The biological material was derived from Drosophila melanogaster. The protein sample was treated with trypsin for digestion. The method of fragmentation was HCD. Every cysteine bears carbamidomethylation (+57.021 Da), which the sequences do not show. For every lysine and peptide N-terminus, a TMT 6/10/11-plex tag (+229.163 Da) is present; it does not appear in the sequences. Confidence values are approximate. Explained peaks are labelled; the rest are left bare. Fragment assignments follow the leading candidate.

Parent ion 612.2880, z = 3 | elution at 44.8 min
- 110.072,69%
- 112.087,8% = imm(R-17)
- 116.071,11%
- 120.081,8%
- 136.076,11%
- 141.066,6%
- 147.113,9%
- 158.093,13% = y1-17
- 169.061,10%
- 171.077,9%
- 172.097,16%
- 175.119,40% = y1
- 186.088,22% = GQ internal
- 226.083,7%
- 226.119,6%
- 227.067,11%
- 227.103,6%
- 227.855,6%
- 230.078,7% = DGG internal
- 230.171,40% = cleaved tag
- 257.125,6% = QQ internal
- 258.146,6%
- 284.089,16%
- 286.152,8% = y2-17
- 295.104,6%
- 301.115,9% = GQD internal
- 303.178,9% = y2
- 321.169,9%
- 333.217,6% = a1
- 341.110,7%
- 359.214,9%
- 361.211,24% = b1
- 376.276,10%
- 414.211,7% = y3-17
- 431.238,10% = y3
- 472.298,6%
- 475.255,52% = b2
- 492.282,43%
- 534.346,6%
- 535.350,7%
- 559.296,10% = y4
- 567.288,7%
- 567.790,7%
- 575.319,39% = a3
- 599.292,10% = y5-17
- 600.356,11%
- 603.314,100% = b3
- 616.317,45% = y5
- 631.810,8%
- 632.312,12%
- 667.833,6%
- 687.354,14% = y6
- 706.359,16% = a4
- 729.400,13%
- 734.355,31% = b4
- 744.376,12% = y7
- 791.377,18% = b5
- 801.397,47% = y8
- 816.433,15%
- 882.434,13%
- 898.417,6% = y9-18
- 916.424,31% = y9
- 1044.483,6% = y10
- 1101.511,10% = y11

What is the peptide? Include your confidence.
MNQMGQDGGAGQQQR [99%]

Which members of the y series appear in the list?
y1, y2, y3, y4, y5, y6, y7, y8, y9, y10 and y11.

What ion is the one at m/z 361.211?
m/z 361.211 represents b1, namely the first residue (M), charge 1+.

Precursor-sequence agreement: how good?
Error +0.5 ppm vs. calculated m/z 612.2877.

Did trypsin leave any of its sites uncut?
No.